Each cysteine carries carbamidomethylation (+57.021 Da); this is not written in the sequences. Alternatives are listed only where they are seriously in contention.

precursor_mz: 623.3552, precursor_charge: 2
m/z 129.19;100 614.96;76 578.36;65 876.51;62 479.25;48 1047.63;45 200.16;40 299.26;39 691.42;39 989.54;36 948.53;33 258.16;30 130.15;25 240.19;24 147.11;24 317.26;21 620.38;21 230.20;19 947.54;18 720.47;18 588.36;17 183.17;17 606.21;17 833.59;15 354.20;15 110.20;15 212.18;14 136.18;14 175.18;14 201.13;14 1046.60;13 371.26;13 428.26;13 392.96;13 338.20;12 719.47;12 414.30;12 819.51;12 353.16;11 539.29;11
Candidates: {"AKVDLVTSDGIK": "99%"}
Mods: none | Calculated mass: 1244.6976 Da | Matched intensity: 30% | Backbone bonds with an ion: 7 of 11 | Order not fixed by the main ion series: A1-K2, T7-D9, G10-I11
Fragment annotation:
| m/z | ion |
|---|---|
| 129.19 | y1-H2O |
| 200.16 | b2 |
| 299.26 | b3 |
| 147.11 | y1 |
| 317.26 | y3 |
| 620.38 | y6 |
| 947.54 | y9 |
| 183.17 | b2-NH3 |
| 1046.60 | y10 |
| 719.47 | y7 |
| 414.30 | b4 |

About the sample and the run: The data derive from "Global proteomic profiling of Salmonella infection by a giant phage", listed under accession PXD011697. Conditions of this sample: organism: Salmonella enterica serovar Typhimurium; material: cells; medium: M9CA medium with glucose. Cleavage enzyme: trypsin. These spectra were measured on Orbitrap Fusion Lumos. MS2 resolution: low (0.5 m/z tolerance).